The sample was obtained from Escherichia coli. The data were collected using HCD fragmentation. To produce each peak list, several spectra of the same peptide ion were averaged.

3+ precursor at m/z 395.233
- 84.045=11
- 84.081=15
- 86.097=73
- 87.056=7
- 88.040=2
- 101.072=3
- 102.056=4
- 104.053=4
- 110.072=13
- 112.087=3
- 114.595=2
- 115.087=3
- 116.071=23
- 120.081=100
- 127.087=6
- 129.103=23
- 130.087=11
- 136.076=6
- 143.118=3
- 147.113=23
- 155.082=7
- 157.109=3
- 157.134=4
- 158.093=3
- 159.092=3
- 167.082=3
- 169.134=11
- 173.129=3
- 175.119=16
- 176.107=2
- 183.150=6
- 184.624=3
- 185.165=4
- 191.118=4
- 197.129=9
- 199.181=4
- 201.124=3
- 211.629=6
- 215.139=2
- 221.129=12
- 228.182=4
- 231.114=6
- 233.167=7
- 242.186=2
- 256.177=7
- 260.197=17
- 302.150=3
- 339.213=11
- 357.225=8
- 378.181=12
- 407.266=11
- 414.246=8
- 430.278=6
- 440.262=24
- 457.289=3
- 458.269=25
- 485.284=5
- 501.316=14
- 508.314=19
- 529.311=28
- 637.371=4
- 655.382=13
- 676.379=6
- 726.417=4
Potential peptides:
1) RVTTAFTFIK (prob. 99%)
Modifications: none; Calculated mass: 1182.6761 Da; Explained intensity: 68%; Bond coverage: 8 of 9; Source protein: Outer membrane lipoprotein DolP (dolP, P64596); Protein positions: 182-191; Taxon: Escherichia coli
Fragment annotation:
- 84.045=11 unassigned
- 84.081=15 Imm-K-NH3
- 86.097=73 Imm-L/I
- 87.056=7 unassigned
- 88.040=2 unassigned
- 101.072=3 unassigned
- 102.056=4 unassigned
- 104.053=4 unassigned
- 110.072=13 unassigned
- 112.087=3 Imm-R-NH3
- 114.595=2 unassigned
- 115.087=3 unassigned
- 116.071=23 unassigned
- 120.081=100 b2-NH3++
- 127.087=6 unassigned
- 129.103=23 y1-H2O
- 130.087=11 y1-NH3
- 136.076=6 unassigned
- 143.118=3 unassigned
- 147.113=23 y1
- 155.082=7 unassigned
- 157.109=3 unassigned
- 157.134=4 unassigned
- 158.093=3 unassigned
- 159.092=3 unassigned
- 167.082=3 unassigned
- 169.134=11 unassigned
- 173.129=3 internal VT-CO
- 175.119=16 unassigned
- 176.107=2 unassigned
- 183.150=6 unassigned
- 184.624=3 unassigned
- 185.165=4 unassigned
- 191.118=4 unassigned
- 197.129=9 unassigned
- 199.181=4 unassigned
- 201.124=3 internal VT
- 211.629=6 unassigned
- 215.139=2 unassigned
- 221.129=12 b4-NH3++
- 228.182=4 a2
- 231.114=6 unassigned
- 233.167=7 unassigned
- 242.186=2 y2-H2O
- 256.177=7 b2
- 260.197=17 y2
- 302.150=3 unassigned
- 339.213=11 b3-H2O
- 357.225=8 b3
- 378.181=12 unassigned
- 407.266=11 y3
- 414.246=8 unassigned
- 430.278=6 a4
- 440.262=24 b4-H2O
- 457.289=3 unassigned
- 458.269=25 b4
- 485.284=5 unassigned
- 501.316=14 a5
- 508.314=19 y4
- 529.311=28 b5
- 637.371=4 y5-H2O
- 655.382=13 y5
- 676.379=6 b6
- 726.417=4 y6